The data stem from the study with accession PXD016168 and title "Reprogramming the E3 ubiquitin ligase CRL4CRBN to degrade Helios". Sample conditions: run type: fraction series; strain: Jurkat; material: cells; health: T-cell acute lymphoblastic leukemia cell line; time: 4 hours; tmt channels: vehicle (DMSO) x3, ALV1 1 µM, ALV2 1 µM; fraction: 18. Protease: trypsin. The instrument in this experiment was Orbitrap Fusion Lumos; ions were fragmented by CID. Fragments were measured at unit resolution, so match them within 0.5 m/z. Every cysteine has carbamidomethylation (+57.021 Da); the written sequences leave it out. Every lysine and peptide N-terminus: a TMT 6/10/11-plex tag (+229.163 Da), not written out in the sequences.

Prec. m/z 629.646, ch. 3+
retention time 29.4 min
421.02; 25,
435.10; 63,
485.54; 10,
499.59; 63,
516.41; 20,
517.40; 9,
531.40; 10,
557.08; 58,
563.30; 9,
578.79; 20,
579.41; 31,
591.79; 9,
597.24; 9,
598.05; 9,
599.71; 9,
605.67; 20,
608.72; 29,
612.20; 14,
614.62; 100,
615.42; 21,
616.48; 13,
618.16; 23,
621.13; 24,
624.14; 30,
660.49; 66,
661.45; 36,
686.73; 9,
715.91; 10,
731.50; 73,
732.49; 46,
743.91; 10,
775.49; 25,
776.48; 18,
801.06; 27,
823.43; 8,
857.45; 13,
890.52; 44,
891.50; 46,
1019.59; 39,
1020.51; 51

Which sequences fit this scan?
TLSEAHEDCVNNIR (confidence 99%)

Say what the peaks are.
435.10  b6++
499.59  b7++
516.41  y4+
517.40  y4+ iso1
531.40  b3+
557.08  b8++
578.79  y9++
614.62  y10++
615.42  y5+
660.49  b4+
661.45  b4+ iso1
686.73  b10++
731.50  b5+
775.49  y6+
890.52  y7+
1019.59  y8+

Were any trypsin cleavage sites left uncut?
It has none.

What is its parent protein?
DDB1- and CUL4-associated factor 10 (DCAF10, Q5QP82), residues 205 to 218.

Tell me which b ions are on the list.
b3, b4, b5, b6, b7, b8 and b10.